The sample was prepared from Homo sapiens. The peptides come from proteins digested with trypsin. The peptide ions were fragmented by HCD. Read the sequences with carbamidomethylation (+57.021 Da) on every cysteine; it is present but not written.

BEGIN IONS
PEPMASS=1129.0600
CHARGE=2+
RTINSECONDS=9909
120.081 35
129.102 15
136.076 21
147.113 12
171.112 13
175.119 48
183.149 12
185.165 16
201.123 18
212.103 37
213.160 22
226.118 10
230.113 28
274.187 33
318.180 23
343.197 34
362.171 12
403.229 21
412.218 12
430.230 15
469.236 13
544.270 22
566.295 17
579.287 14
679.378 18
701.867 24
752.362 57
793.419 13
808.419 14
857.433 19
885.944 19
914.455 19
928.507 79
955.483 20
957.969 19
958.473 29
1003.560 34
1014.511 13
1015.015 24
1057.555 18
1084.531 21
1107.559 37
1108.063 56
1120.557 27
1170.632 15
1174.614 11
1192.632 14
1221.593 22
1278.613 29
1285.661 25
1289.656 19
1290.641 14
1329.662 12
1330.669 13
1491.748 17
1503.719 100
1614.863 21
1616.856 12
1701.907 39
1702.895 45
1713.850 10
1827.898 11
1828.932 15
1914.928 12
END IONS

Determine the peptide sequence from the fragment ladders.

Charge 2+ and m/z 1129.0600 put the neutral mass of the precursor at 2256.105 Da.

y series | from C-terminus | start H2O + H+ (19.018):
y1 175.119: +156.101 = R
y2 274.187: +99.068 = V
y3 403.229: +129.042 = E
y4 566.295: +163.066 = Y
y5 679.378: +113.083 = L/I
y6 808.419: +129.041 = E
y7 955.483: +147.064 = F
y8 1084.531: +129.048 = E
y9 1221.593: +137.062 = H
y10 1278.613: +57.020 = G
y12 1503.719: +225.106 = possibly P + Q (order not shown)
y14 1713.850: +210.131 = possibly L/I + P (order not shown)
y? 1827.898: +114.048 = a gap consistent with N, or G + G
y? 1914.928: +87.030 = S
Between the last y ion and the whole peptide (MH+): 342.18 = possibly R + W (order not shown)

b ions, from the N-terminus, starting at a proton (1.007):
b2 230.113: +229.106 = possibly Q + T (order not shown)
b3 343.197: +113.084 = L/I
b4 430.230: +87.033 = S
b? 544.270: +114.040 = a gap consistent with N, or G + G

These singly charged ions give only part of the sequence: [229.106]LS[114.040][210.131][225.106]GHEFELYEVR. Mass does not tell L from I, so L stands for either.

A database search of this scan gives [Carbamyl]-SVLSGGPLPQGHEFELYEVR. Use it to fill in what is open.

[Carbamyl]-SV accounts for the 229.106 gap (calc. 229.106).
GG accounts for the 114.040 gap (calc. 114.043).
PL accounts for the 210.131 gap (calc. 210.137).
PQ accounts for the 225.106 gap (calc. 225.111).
Total: 2256.117 Da calculated, 2256.105 Da from the precursor.

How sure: confident
What each peak is:
120.081  imm. F
136.076  imm. Y
175.119  y1
185.165  int. VL-CO
201.123  int. LS
212.103  b2-H2O
213.160  int. VL
226.118  int. PQ
230.113  b2
274.187  y2
343.197  b3
403.229  y3
412.218  b4-H2O
430.230  b4
469.236  b5-H2O
544.270  b6
566.295  y4
679.378  y5
752.362  y12^2
808.419  y6
857.433  y14^2
885.944  y15^2
914.455  y16^2
955.483  y7
957.969  y17^2
958.473  y17^2+i
1014.511  y18^2
1015.015  y18^2+i
1084.531  y8
1120.557  p-NH3^2
1221.593  y9
1278.613  y10
1503.719  y12
1713.850  y14
1827.898  y16
1914.928  y17